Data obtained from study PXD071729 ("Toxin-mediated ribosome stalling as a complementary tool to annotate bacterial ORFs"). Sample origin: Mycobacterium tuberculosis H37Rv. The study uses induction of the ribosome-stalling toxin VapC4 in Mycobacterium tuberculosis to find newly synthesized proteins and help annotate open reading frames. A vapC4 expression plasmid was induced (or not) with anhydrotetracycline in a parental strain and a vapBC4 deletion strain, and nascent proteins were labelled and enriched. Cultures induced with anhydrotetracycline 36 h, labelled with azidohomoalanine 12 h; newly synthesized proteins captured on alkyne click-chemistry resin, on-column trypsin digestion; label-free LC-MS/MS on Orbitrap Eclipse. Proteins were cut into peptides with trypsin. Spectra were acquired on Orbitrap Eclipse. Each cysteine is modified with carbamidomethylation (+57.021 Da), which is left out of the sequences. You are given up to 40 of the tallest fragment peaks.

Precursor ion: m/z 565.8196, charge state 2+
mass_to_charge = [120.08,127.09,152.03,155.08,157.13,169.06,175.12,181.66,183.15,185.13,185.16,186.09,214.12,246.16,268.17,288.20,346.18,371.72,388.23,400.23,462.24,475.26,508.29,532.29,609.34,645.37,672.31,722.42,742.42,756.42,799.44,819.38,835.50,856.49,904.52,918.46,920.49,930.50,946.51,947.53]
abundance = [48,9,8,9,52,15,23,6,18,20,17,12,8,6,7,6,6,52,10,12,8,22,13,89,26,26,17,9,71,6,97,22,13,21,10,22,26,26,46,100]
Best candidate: ALFGPLGSAAAR (0.99)
Modifications: none | Molecular formula: C51H83N15O14 | Explained intensity: 60% | Backbone bonds with an ion: 9 of 11 | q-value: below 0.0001 | Organism: Mycobacterium tuberculosis | Residues whose order the peaks leave open: A1-L2
Ions assigned: 120.08: imm F | 127.09: GP-CO internal | 155.08: GP internal | 157.13: a2 | 175.12: y1 | 185.13: b2 | 214.12: AAA internal | 246.16: y2 | 268.17: GPL internal | 371.72: y8++ | 388.23: y4 | 400.23: y9++ | 475.26: y5 | 532.29: y6 | 645.37: y7 | 742.42: y8 | 799.44: y9 | 946.51: y10